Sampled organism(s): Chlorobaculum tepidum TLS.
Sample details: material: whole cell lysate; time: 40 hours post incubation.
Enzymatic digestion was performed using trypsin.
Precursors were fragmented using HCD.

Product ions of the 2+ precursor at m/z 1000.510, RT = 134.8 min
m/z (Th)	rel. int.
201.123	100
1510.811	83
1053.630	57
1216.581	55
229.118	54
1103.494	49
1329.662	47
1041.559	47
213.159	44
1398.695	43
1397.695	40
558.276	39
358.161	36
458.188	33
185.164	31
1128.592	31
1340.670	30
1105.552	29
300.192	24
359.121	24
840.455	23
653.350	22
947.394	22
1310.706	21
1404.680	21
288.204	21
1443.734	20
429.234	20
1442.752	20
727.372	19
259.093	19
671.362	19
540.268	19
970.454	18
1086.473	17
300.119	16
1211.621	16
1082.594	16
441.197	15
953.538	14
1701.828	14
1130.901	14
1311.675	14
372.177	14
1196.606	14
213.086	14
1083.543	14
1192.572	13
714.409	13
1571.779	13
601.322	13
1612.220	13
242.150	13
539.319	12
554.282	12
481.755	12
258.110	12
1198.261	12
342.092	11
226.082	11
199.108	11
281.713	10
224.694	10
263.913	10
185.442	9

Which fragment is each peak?
947.394 y9 | 1103.494 y10 +R | 1216.581 y11 +L | 1329.662 y12 +I | 1442.752 y13 +I | 1571.779 y14 +E | 201.123 b2 +TV | 300.192 b3 +V | 429.234 b4 +E | 558.276 b5 +E | 671.362 b6 +I | 1053.630 b9 +ILR | 1510.811 b14 | 359.121 y3-H2O | 1086.473 y10-NH3 | 540.268 b5-H2O | 653.350 b6-H2O | 199.108 int PT | 229.118 int VE | 242.150 int IQ | 259.093 int EE | 358.161 int VEE | 372.177 int EEI | 458.188 int PTSGD

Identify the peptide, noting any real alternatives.
TVVEEIILRPTSGDIQDD [almost certain]